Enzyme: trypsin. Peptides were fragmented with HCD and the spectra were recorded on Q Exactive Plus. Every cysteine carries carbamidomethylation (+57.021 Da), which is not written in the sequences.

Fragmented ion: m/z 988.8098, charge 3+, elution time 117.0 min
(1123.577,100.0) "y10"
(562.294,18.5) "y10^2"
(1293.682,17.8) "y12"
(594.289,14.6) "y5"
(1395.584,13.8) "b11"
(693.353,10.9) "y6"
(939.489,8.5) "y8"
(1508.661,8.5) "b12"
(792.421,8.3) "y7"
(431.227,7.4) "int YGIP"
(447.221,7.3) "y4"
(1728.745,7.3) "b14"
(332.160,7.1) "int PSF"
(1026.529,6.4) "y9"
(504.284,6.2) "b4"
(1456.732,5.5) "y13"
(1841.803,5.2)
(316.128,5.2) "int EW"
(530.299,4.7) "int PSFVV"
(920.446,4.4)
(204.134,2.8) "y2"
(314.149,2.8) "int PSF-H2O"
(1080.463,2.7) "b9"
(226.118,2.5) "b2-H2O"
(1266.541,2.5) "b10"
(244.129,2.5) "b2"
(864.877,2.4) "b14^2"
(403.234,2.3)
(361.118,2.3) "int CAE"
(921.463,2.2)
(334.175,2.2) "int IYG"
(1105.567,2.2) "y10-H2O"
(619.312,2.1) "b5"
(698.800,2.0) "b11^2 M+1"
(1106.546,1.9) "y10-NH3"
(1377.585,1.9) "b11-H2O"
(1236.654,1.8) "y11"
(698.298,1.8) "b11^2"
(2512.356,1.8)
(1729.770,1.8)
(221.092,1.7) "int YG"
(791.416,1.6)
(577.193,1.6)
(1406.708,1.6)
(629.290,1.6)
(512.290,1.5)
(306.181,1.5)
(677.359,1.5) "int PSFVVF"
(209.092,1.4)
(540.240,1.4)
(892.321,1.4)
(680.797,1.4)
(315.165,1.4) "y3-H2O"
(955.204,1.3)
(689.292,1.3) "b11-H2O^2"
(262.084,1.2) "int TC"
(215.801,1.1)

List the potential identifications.
DKFIDTCAEWEIYGIPSFVVFNEGK
Estimated probability: 99%

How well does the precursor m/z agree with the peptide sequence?
Theoretical m/z 988.8090; mass error +0.8 ppm.

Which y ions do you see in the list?
y2, y4, y5, y6, y7, y8, y9, y10, y11, y12 and y13.

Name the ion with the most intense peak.
Ion: y10. m/z: 1123.577. Corresponds to the last 10 residues (PSFVVFNEGK), charge 1+.